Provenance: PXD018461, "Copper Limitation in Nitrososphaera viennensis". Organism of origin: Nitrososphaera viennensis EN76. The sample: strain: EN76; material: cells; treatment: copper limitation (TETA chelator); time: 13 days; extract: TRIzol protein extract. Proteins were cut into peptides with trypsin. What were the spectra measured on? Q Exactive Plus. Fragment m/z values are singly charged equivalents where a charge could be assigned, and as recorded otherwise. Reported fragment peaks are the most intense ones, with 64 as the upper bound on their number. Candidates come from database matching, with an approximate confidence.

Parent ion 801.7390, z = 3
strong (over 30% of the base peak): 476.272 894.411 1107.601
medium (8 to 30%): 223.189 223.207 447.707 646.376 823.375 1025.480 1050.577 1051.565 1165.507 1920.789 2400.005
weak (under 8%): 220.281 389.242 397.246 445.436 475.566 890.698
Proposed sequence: TRMSFEAAMASLGGSFIGISELK
Posterior probability: 90%
PTMs: none | Formula: C105H171N27O33S2 | Monoisotopic mass: 2402.1974 Da | Precursor error: -0.9 ppm | Bond coverage: 7 of 22 | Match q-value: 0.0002 | Protein: Aspartate carbamoyltransferase (pyrB, A0A060HIK2) | Species: Nitrososphaera viennensis | Residues whose order the peaks leave open: T1-A7, M9-L12, G14-I17, G18-I19, E21-K23
Peak identities:
389.24: y3
447.71: b8^2
476.27: y4
646.38: y6
823.38: b7
894.41: b8
1050.58: y10
1107.60: y11
1165.51: b11-18